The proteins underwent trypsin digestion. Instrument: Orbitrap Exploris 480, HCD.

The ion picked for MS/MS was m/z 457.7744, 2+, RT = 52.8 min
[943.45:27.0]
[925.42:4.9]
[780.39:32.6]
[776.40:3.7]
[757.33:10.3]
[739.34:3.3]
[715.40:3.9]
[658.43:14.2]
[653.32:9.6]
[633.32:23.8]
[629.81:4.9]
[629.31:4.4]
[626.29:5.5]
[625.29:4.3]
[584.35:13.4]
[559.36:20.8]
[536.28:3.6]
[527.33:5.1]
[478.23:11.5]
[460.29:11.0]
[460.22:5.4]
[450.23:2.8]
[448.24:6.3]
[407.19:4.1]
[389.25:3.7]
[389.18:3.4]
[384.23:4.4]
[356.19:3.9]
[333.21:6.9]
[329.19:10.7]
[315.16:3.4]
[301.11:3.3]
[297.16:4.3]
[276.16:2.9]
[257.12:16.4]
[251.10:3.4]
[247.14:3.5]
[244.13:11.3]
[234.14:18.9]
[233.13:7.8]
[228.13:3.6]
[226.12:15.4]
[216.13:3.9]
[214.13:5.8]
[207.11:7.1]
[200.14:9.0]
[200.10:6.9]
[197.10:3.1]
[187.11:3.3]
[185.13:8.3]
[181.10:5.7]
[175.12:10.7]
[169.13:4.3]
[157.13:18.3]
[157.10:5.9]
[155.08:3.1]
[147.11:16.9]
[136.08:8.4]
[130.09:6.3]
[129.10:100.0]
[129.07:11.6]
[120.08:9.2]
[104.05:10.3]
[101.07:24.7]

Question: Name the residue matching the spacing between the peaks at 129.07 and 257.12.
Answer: With a residue mass of 128.06, glutamine (Q) matches the gap of 128.05.

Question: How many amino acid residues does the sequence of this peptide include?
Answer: 9 amino acid residues.

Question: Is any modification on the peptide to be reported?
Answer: No.

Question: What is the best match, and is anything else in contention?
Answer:
1. GAQVVALTR | 0.99

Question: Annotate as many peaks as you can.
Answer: 101.07 -> a2; 129.07 -> b2; 175.12 -> y1; 257.12 -> b3; 276.16 -> y2; 356.19 -> b4; 389.25 -> y3; 460.29 -> y4; 559.36 -> y5; 658.43 -> y6
Another precursor seems to contribute: IADKYFGQDVSK (3+, m/z 457.57): 147.11 -> y1; 185.13 -> b2; 234.14 -> y2; 333.21 -> y3; 448.24 -> y4; 633.32 -> y6; 780.39 -> y7; 943.45 -> y8